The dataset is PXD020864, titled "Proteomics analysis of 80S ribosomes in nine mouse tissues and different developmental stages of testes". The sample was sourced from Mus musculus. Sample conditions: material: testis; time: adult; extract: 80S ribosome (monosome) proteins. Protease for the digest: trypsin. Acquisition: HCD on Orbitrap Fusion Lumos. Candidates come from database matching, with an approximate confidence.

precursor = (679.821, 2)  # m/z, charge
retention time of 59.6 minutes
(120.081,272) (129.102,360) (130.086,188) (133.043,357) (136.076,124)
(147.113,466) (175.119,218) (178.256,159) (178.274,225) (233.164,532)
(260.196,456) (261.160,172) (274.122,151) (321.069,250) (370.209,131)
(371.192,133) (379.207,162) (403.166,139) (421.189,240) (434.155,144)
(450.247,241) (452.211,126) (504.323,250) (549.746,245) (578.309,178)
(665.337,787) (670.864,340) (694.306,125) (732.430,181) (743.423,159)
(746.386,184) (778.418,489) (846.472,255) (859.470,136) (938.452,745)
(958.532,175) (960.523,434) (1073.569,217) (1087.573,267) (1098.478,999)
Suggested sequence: FLC(cam)C(cam)LSQAGFR
Chance of being right: 99%
Matched intensity: 55%; Cleavages seen: 8 of 10; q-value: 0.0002; Neutral mass: 1357.627 Da; Stretches of unproven order: F1-L2, G9-F10
Fragment ions: immonium F = 120.081, immonium C(cam) = 133.043, y1+ = 175.119, a2+ = 233.164, b2+ = 261.160, int. LC(cam) = 274.122, int. C(cam)C(cam) = 321.069, y3+ = 379.207, b3+ = 421.189, int. LC(cam)C(cam) = 434.155, y4+ = 450.247, y9++ = 549.746, y5+ = 578.309, y6+ = 665.337, b5+ = 694.306, y7+ = 778.418, y8+ = 938.452, y9+ = 1098.478